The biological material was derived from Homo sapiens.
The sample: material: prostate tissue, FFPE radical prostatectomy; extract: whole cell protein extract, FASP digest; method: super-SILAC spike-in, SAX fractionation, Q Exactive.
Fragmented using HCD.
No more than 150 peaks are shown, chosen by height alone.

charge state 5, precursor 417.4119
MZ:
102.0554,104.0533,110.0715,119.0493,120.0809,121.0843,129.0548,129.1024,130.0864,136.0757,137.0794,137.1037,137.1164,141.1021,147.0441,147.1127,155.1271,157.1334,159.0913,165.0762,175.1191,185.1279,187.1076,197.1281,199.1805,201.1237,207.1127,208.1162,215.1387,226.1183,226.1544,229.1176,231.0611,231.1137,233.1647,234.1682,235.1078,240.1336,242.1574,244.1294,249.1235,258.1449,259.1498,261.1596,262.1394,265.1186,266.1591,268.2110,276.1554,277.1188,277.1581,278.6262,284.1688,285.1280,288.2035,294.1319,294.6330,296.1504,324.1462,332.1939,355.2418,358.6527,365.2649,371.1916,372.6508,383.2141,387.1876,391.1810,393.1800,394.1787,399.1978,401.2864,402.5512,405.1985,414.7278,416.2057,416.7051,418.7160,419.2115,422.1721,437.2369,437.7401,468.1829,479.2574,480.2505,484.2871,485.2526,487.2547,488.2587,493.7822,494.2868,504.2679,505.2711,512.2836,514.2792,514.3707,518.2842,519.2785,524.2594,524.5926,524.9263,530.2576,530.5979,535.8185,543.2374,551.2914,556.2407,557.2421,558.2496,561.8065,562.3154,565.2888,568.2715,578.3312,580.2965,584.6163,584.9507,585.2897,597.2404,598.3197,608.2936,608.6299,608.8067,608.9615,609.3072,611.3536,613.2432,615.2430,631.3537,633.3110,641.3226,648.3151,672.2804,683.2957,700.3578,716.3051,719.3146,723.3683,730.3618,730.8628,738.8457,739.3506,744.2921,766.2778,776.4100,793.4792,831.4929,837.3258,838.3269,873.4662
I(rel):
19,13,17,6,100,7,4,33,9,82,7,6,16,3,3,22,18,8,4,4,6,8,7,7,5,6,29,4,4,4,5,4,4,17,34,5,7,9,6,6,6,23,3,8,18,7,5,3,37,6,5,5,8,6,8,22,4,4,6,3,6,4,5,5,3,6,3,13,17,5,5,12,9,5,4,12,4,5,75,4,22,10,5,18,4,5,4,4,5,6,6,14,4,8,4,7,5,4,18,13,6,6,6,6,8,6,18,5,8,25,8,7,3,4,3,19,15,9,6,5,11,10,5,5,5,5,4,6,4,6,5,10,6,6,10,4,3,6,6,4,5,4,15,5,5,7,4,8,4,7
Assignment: FLAYEDKN[Deamidated]DIPKEKDEK, probability 0.99
Monoisotopic mass: 2082.0157 Da
Matched intensity: 40%
Cleavages seen: 14 of 16
Protein: Lactoylglutathione lyase (GLO1, Q04760)
Annotated peaks: immonium E (102.0554), immonium F (120.0809), immonium F iso1 (121.0843), y1-H2O (129.1024), y1-NH3 (130.0864), immonium Y (136.0757), immonium Y iso1 (137.0794), y1 (147.1127), a2 (233.1647), a2 iso1 (234.1682), y2-H2O (258.1449), y2-H2O iso1 (259.1498), b2 (261.1596), y2 (276.1554), y2 iso1 (277.1581), b3 (332.1939), y3 (391.1810), y7 2+ (437.2369), y7 2+ iso1 (437.7401), y8 2+ (493.7822), y8 2+ iso1 (494.2868), y4 (519.2785), y13 3+ (530.2576), y9 2+ (551.2914), y14 3+ (584.6163), y14 3+ iso1 (584.9507), y14 3+ iso2 (585.2897), int PKEKD (598.3197), y15 3+ (608.2936), y15 3+ iso1 (608.6299), y10 2+ (608.8067), y15 3+ iso2 (608.9615), y10 2+ iso1 (609.3072), y5 (648.3151), y12 2+ (730.3618), y12 2+ iso1 (730.8628), y6 (776.4100), y7 (873.4662)